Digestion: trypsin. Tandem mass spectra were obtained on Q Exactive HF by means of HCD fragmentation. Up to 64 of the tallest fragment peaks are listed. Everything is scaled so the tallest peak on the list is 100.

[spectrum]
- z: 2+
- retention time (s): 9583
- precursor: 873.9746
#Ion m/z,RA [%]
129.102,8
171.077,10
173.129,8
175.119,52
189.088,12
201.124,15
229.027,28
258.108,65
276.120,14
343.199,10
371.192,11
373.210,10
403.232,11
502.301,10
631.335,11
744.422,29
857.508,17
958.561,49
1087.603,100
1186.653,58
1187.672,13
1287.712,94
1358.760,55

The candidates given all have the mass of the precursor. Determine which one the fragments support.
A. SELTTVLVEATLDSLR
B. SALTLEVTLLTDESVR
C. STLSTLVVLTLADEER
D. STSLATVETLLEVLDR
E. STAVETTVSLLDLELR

Candidate D. Tally of matched b and y ions: 3 for A, 3 for B, 3 for C, 13 for D and 4 for E.

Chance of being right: 99%
What each peak is: b2-H2O = 171.08, internal SL-CO = 173.13, y1 = 175.12, b2 = 189.09, internal SL = 201.12, b3-H2O = 258.11, b3 = 276.12, b4-H2O = 371.19, internal TSLA = 373.21, y3 = 403.23, y4 = 502.30, y5 = 631.34, y6 = 744.42, y7 = 857.51, y8 = 958.56, y9 = 1087.60, y10 = 1186.65, y11 = 1287.71, y12 = 1358.76